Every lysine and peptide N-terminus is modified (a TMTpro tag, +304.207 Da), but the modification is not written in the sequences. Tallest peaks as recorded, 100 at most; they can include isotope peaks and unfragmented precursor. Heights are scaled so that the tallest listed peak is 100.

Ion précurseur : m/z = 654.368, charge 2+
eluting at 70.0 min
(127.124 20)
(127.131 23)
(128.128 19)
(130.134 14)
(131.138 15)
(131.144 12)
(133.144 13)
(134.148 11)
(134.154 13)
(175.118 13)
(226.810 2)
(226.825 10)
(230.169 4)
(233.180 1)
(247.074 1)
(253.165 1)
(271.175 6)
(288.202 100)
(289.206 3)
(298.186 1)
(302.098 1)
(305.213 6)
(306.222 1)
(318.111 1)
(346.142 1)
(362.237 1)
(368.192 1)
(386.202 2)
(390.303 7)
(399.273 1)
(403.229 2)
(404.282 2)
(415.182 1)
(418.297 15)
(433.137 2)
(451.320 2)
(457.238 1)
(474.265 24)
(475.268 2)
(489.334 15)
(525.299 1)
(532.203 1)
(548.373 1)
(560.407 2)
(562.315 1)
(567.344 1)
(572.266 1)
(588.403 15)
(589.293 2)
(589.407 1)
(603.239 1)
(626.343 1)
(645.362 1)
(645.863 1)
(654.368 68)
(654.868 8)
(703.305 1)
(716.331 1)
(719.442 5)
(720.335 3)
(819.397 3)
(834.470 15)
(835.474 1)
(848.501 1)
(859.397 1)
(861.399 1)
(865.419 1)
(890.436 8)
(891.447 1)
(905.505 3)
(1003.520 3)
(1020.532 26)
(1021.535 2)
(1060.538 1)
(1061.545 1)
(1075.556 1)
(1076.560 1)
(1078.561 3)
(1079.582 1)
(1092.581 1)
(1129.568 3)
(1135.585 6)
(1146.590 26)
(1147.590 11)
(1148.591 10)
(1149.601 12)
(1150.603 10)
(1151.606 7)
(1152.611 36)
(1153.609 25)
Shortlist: {"LAVMDADLR": 0.99}
Modified residues: only the fixed ones | Formula: C50[13C]7H99N13[15N]2O17S | Explained intensity: 73% | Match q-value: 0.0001 | Taxon: Bdellovibrio bacteriovorus | Observed mass: 1306.721 Da | Residues whose order the peaks leave open: none
Fragment annotation:
| m/z | ion |
|---|---|
| 175.118 | y1 |
| 288.202 | y2 |
| 403.229 | y3 |
| 474.265 | y4 |
| 589.293 | y5 |
| 720.335 | y6 |
| 819.397 | y7 |
| 890.436 | y8 |
| 418.297 | b1 |
| 489.334 | b2 |
| 588.403 | b3 |
| 719.442 | b4 |
| 834.470 | b5 |
| 905.505 | b6 |
| 1020.532 | b7 |
| 271.175 | y2-NH3 |
| 386.202 | y3-NH3 |
| 457.238 | y4-NH3 |
| 572.266 | y5-NH3 |
| 703.305 | y6-NH3 |
| 390.303 | a1 |
| 560.407 | a3 |
| 645.362 | parent-H2O²⁺ |
| 654.368 | parent²⁺ |
| 247.074 | internal MD |
| 302.098 | internal DAD |
| 318.111 | internal MDA |
| 346.142 | internal VMD |
| 415.182 | internal DADL |
| 433.137 | internal MDAD |
| 305.213 | intact tag |
| 127.124 | reporter ion |
| 127.131 | reporter ion |
| 128.128 | reporter ion |
| 130.134 | reporter ion |
| 131.138 | reporter ion |
| 131.144 | reporter ion |
| 133.144 | reporter ion |
| 134.148 | reporter ion |
| 134.154 | reporter ion |
| 289.206 | y2 iso1 |
| 475.268 | y4 iso1 |
| 589.407 | b3 iso1 |
| 645.863 | parent-H2O²⁺ iso1 |
| 654.868 | parent²⁺ iso1 |
| 835.474 | b5 iso1 |
| 891.447 | y8 iso1 |
| 1021.535 | b7 iso1 |

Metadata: Organism of origin: Bdellovibrio bacteriovorus HD100. Sample details: strain: HD100 and K-12 MG1655; material: cell pellet; genotype: wild type; medium: Ca/HEPES buffer. The digestion used trypsin. Note that the instrument was Orbitrap Fusion Lumos.